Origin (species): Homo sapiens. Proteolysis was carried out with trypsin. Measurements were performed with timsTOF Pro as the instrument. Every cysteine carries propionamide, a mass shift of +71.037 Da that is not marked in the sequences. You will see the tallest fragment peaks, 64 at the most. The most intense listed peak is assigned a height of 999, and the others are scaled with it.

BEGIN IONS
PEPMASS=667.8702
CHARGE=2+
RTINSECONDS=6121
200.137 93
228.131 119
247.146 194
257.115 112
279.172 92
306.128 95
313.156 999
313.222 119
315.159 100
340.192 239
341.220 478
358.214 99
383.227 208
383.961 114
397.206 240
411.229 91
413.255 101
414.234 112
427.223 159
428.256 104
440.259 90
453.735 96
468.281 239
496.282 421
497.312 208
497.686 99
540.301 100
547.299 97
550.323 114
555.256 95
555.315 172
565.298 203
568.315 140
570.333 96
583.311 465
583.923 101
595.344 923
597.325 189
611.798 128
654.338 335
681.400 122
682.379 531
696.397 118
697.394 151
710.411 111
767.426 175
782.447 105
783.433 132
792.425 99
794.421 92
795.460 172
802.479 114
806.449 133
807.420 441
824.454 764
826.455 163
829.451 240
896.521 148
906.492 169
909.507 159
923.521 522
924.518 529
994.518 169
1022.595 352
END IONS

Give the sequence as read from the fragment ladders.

The precursor has m/z 667.8702 and charge 2+, which gives a neutral mass of 1333.726 Da.

We read the y series from the C-terminus, starting from water plus a proton (19.018):
y2 313.156: +294.138 = possibly F + F
y? 568.315: +255.159 = maybe R + V; order not shown
y? 681.400: +113.085 = L/I
y? 994.518: +313.118 = an unread stretch
Step from the last y ion to MH+: 340.22 = an unread stretch

Starting from a proton (1.007), the b series reads from the N-terminus:
b2 228.131: +227.124 = maybe A + R, or L/I + N, or Q + V; order not shown
b3 341.220: +113.089 = L/I
b4 428.256: +87.036 = S
b6 654.338: +226.082 = maybe E + P; order not shown
b7 767.426: +113.088 = L/I
b8 824.454: +57.028 = G
b9 923.521: +99.067 = V
b10 1022.595: +99.074 = V
The gap from the last b ion to the whole peptide (MH+, less water) is 294.13, which corresponds to possibly F + F

From these steps alone: {227.124}LS{226.082}LGVV{294.138}. I and L are not distinguished.

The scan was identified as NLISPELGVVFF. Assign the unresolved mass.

NL accounts for the 227.124 gap (calc. 227.127).
PE accounts for the 226.082 gap (calc. 226.095).
FF accounts for the 294.138 gap (calc. 294.137).
Whole peptide: calculated 1333.728 Da, measured 1333.726.

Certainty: firm
Assignments:
313.156,y2
568.315,y5
681.400,y6
994.518,y9
228.131,b2
341.220,b3
428.256,b4
654.338,b6
767.426,b7
824.454,b8
923.521,b9
1022.595,b10
792.425,y7-18
411.229,b4-17
806.449,b8-18
807.420,b8-17
906.492,b9-17
200.137,a2
313.222,a3
427.223,internal ISPE
496.282,internal PELGV
595.344,internal PELGVV
924.518,b9 iso1